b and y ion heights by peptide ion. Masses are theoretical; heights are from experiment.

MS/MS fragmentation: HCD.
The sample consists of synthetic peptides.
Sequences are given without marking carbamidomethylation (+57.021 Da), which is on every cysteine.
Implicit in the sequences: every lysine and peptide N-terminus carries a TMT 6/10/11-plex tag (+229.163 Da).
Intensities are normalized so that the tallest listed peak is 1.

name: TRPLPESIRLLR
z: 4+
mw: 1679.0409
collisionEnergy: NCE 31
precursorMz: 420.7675
x: [175.1190,244.1631,288.2030,328.5381,331.2179,335.7398,349.2315,379.2558,401.2871,427.2610,443.7771,462.2792,464.9557,487.3190,492.3035,502.6504,505.7953,548.8455,562.3373,597.3719]
rel: [0.21,0.32,0.06,0.06,0.06,0.06,0.15,0.32,0.18,0.18,0.03,0.32,0.09,0.09,1.00,0.15,0.38,0.09,0.09,0.38]
ann: ["y1","b2^2","y2","y8^3","b1","y5^2","b4^2","y6^2","y3","b9^3","y7^2","b6^2","b10^3","b2","y8^2","b11^3","b7^2","y9^2","b8^2","y10^2"]

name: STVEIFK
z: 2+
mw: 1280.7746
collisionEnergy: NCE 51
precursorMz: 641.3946
x: [317.2022,376.2757,418.2499,517.3184,523.3442,636.4282,646.3609,759.4450,765.4708]
rel: [0.78,0.28,1.00,0.47,0.21,0.05,0.55,0.02,0.02]
ann: ["b1","y1","b2","b3","y2","y3","b4","b5","y4"]

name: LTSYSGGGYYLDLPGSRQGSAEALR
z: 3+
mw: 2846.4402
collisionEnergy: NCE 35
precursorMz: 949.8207
x: [175.1190,343.2543,359.2401,444.3019,531.3340,537.7861,566.2969,614.8233,646.3519,671.3653,694.3973,703.3734,728.8788,781.4293,831.4319,838.4508,895.4723,952.4937,1034.0164,1077.5323,1115.5570,1159.0640,1202.5801,1245.1110,1253.1039,1278.6204,1280.6295,1337.1715,1341.7234,1391.7045,1506.7314]
rel: [0.26,0.19,0.13,0.09,0.09,0.01,0.01,0.10,0.01,1.00,0.08,0.05,0.02,0.05,0.06,0.03,0.04,0.18,0.02,0.05,0.18,0.03,0.05,0.06,0.09,0.07,0.05,0.07,0.08,0.02,0.19]
ann: ["y1","b1","y3","b2","b3","y10^2","y11^2","y12^2","y6","y13^2","b4","y7","y14^2","b5","y8","b6","b7","b8","y20^2","y21^2","b9","y22^2","y23^2","b22^2","y24^2","b10","b23^2","b24^2","y13","b11","b12"]

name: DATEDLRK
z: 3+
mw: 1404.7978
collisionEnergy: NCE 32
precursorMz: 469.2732
x: [323.2341,345.1971,376.2757,380.7476,416.2343,517.2819,531.3113,646.3245,761.3515]
rel: [1.00,0.02,0.07,0.03,0.01,0.03,0.03,0.04,0.43]
ann: ["y3^2","b1","y1","y4^2","b2","b3","y7^2","b4","b5"]

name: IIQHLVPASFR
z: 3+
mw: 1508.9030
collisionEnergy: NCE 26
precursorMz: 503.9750
x: [175.1190,289.1583,361.2315,417.7736,456.3383,463.7640,467.3078,480.2565,577.3093,584.3969,676.3777,721.4558,789.4617,834.5399,926.5207,933.6083]
rel: [0.02,0.09,0.90,0.80,0.03,0.04,0.42,0.02,1.00,0.28,0.37,0.14,0.13,0.02,0.01,0.03]
ann: ["y1","y5^2","b4^2","b5^2","b2","y8^2","b6^2","y4","y5","b3","y6","b4","y7","b5","y8","b6"]

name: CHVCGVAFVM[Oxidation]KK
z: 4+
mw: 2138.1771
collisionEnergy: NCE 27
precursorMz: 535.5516
x: [264.1335,313.6677,367.2704,376.2757,390.2009,393.6830,399.9192,422.1938,440.7881,471.7280,490.3224,505.2927,507.2466,527.2598,538.3155,563.8566,580.7808,599.3751,626.3282,648.9093,677.4200,757.4354]
rel: [0.22,0.33,0.04,0.08,0.02,0.35,0.03,0.47,0.14,0.44,0.28,0.07,0.45,0.71,0.14,0.55,0.09,1.00,0.15,0.11,0.59,0.64]
ann: ["b2^2","b3^2","y2^2","y1","b1","b4^2","y6^3","b5^2","y3^2","b6^2","y4^2","y9^3","b7^2","b2","y10^3","y5^2","b8^2","y6^2","b3","y7^2","y8^2","y9^2"]

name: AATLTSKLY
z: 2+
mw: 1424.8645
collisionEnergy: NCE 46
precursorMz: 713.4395
x: [182.0812,301.2073,372.2444,473.2921,566.3605,586.3762,652.4232,687.4238,739.4551,774.4559,840.5028,953.5869,1125.6716]
rel: [0.03,0.79,0.72,1.00,0.06,0.49,0.12,0.30,0.19,0.11,0.14,0.04,0.03]
ann: ["y1","b1","b2","b3","b7^2","b4","y3","b5","y4","b6","y5","y6","y8"]

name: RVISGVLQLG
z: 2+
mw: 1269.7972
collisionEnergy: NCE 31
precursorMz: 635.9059
x: [189.1234,317.1819,386.2713,421.2765,477.8185,541.8478,598.3898,841.5457,954.6298,1082.6884]
rel: [0.08,0.03,0.01,0.06,0.14,1.00,0.31,0.08,0.13,0.10]
ann: ["y2","y3","b1","b6^2","b7^2","b8^2","b9^2","b6","b7","b8"]

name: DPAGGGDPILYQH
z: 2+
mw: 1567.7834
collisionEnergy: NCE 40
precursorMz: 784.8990
x: [156.0768,284.1353,345.1971,442.2499,447.1987,513.2870,560.2827,570.3085,627.3300,684.3514,799.3784,896.4312,1009.5152,1122.5992]
rel: [1.00,0.05,0.75,0.06,0.05,0.14,0.02,0.09,0.05,0.09,0.81,0.07,0.12,0.03]
ann: ["y1","y2","b1","b2","y3","b3","y4","b4","b5","b6","b7","b8","b9","b10"]